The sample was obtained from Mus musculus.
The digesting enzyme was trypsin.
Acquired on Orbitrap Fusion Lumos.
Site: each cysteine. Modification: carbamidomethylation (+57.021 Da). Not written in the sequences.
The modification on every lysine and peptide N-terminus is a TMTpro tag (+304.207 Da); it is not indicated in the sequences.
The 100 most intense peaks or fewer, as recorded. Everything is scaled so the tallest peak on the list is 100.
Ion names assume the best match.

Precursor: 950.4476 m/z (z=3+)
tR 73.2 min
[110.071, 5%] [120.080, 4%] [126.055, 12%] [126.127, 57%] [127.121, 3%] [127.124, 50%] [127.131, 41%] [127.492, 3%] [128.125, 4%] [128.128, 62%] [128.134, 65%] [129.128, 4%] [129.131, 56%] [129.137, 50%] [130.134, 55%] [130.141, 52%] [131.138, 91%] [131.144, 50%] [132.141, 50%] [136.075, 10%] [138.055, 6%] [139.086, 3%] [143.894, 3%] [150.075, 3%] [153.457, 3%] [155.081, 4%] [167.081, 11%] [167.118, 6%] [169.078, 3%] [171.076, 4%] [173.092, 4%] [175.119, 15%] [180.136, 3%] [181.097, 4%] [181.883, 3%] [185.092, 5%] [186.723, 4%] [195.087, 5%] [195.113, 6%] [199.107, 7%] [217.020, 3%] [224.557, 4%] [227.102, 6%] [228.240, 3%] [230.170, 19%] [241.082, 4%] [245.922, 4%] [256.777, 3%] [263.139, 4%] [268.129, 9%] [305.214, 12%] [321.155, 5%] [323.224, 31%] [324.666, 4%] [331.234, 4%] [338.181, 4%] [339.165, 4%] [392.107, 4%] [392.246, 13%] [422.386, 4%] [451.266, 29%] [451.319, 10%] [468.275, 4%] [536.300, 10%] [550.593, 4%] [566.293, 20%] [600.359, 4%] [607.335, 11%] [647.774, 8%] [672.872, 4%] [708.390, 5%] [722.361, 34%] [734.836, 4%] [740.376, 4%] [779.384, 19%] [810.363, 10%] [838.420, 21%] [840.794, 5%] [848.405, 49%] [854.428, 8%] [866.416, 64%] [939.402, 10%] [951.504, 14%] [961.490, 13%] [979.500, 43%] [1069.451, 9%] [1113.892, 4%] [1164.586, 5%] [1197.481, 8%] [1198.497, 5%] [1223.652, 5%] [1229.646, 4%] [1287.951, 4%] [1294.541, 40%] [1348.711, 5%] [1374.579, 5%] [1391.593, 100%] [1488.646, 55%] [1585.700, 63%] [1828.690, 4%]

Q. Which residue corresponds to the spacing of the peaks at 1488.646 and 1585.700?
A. Taking the difference yields 97.054, in agreement with proline (P), residue mass 97.053.

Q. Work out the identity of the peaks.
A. 175.119 = y1 +R | 338.181 = y2 +Y | 451.266 = y3 +L | 566.293 = y4 +D | 810.363 = y6 +ED | 939.402 = y7 +E | 1197.481 = y9 +EE | 1294.541 = y10 +P | 647.774 = y10(2+) | 1391.593 = y11 +P | 1488.646 = y12 +P | 1585.700 = y13 +P | 392.246 = b1 +S | 536.300 = b3 +SG | 607.335 = b4 +A | 722.361 = b5 +D | 779.384 = b6 +G | 866.416 = b7 +S | 979.500 = b8 +L | 321.155 = y2-NH3 | 1374.579 = y11-NH3 | 848.405 = b7-H2O | 961.490 = b8-H2O | 838.420 = a7 | 951.504 = a8 | 167.081 = int. PS-H2O | 167.118 = int. PP-CO | 181.097 = int. TP-H2O | 185.092 = int. PS | 195.113 = int. PP | 199.107 = int. TP | 227.102 = int. PE | 136.075 = imm Y | 305.214 = cleaved tag | 126.127 = reporter ion | 127.121 = reporter ion | 127.124 = reporter ion | 127.131 = reporter ion | 128.125 = reporter ion | 128.128 = reporter ion | 128.134 = reporter ion | 129.128 = reporter ion | 129.131 = reporter ion | 129.137 = reporter ion | 130.134 = reporter ion | 130.141 = reporter ion | 131.138 = reporter ion | 131.144 = reporter ion | 132.141 = reporter ion

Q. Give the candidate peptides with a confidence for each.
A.
1) SSGADGSLPSTPPPPEEEEDDLYR (high)

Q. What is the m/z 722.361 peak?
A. The m/z 722.361 peak is b5, meaning the first 5 residues (SSGAD), charge 1+.